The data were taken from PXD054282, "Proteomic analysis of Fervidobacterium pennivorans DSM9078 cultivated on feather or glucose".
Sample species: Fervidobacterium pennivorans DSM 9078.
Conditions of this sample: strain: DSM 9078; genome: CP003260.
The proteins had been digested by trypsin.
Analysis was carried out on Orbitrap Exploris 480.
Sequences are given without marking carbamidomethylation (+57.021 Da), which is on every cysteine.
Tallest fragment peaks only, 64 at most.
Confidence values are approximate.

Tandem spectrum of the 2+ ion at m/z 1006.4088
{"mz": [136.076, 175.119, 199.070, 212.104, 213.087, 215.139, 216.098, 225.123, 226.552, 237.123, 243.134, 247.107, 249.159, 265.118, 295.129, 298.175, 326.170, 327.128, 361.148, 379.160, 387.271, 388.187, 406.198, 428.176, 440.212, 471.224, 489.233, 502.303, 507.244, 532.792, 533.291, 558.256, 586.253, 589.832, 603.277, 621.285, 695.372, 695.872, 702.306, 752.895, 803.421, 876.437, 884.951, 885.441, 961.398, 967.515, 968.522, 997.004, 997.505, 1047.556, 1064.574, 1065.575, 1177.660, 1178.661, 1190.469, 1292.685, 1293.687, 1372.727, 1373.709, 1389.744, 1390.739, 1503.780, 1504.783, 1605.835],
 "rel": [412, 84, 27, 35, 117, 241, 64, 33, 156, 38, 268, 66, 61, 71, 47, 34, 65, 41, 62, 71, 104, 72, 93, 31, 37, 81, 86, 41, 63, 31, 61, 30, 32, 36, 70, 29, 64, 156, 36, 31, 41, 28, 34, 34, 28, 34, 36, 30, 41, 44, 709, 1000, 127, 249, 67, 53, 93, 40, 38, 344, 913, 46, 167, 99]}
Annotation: y1 = 175.119, y5 = 702.306, y7 = 961.398, y9 = 1190.469, a2 = 249.159, imm. Y = 136.076
Peptide call: YIGNDCVNDCVYCGFR
Estimated confidence: about even, 40%